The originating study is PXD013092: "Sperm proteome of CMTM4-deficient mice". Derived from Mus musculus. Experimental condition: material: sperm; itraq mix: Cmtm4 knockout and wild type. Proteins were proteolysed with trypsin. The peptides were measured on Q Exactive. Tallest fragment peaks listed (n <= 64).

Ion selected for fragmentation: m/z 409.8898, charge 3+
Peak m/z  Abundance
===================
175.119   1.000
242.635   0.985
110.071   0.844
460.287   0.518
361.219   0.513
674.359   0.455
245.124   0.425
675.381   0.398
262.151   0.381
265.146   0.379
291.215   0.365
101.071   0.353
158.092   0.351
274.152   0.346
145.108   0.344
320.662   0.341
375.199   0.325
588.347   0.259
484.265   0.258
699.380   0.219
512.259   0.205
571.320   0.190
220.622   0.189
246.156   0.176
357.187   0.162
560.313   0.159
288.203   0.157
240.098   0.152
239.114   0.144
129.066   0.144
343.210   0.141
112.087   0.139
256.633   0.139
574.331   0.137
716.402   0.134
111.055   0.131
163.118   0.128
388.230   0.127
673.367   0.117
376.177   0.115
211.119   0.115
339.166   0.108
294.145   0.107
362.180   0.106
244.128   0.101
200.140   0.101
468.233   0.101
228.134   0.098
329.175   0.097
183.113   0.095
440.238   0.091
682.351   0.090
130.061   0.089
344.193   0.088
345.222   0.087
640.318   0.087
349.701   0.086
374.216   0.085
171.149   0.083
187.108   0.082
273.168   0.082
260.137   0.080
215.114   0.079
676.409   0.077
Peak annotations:
m/z 101.071: Q immonium
m/z 110.071: H immonium
m/z 112.087: R-NH3 immonium
m/z 145.108: whole tag
m/z 158.092: y1-NH3
m/z 175.119: y1
m/z 187.108: int VS
m/z 200.140: int QV-CO
m/z 211.119: int TH-CO
m/z 228.134: int QV
m/z 239.114: int TH
m/z 245.124: y2-NH3
m/z 246.156: a1
m/z 256.633: b3^2
m/z 262.151: y2
m/z 274.152: b1
m/z 320.662: b4^2
m/z 343.210: y3-H2O
m/z 344.193: y3-NH3
m/z 349.701: y6-H2O^2
m/z 357.187: b2-H2O
m/z 361.219: y3
m/z 375.199: b2
m/z 376.177: b5-NH3^2
m/z 460.287: y4
m/z 484.265: a3
m/z 512.259: b3
m/z 571.320: y5-NH3
m/z 588.347: y5
m/z 640.318: b4
m/z 699.380: y6-NH3
m/z 716.402: y6
Best match: [iTRAQ4plex]-ETHQQVVSR
Probability correct: 99%
Modified residues: an iTRAQ 4-plex tag on the N-terminus
Monoisotopic mass: 1226.6489 Da
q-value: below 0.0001
Order not shown by the fragments: none